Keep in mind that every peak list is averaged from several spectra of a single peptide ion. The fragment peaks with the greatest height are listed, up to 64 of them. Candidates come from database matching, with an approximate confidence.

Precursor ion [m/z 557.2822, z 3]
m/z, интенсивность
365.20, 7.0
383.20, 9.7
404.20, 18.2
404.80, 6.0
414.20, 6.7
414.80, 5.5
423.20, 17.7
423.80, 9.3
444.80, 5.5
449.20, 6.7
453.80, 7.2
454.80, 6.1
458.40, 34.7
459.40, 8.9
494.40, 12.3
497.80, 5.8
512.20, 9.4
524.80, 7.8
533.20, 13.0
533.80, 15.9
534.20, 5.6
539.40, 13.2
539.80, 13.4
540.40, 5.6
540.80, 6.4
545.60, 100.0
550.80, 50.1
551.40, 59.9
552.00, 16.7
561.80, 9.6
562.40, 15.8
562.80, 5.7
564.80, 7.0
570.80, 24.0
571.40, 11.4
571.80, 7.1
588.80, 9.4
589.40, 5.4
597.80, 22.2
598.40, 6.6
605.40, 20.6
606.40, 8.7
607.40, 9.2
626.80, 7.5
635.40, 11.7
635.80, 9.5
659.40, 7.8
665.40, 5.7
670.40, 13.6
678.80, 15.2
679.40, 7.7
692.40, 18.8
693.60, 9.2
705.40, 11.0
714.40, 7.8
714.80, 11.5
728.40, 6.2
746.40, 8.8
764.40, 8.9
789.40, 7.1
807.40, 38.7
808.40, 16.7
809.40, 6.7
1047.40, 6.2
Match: ELASEFSVDSFPTLK
Assignment confidence: 99%
Mods: none
Formula: C76H116N16O26
Calculated monoisotopic mass: 1668.8247 Da
Cleavages seen: 9 of 14
Order not shown by the fragments: E1-L2, F6-S7, P12-K15
Peak identities: y4 at 458.40 | y5 at 605.40 | y6 at 692.40 | y7 at 807.40 | y7++ at 404.20 | y8++ at 453.80 | y10++ at 570.80 | y11++ at 635.40 | y12++ at 678.80 | y13++ at 714.80 | b7 at 764.40 | b10++ at 533.20 | b5-H2O at 512.20 | b6-H2O at 659.40 | b7-H2O at 746.40 | b8-H2O++ at 423.20 | b11-H2O++ at 597.80 | precursor-H2O+++ at 551.40 | y4 iso1 at 459.40 | y5 iso1 at 606.40 | y6 iso1 at 693.60 | y7 iso1 at 808.40

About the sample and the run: The biological material was derived from Danio rerio. MS/MS fragmentation: CID. Fragment m/z values are accurate only to about 0.5.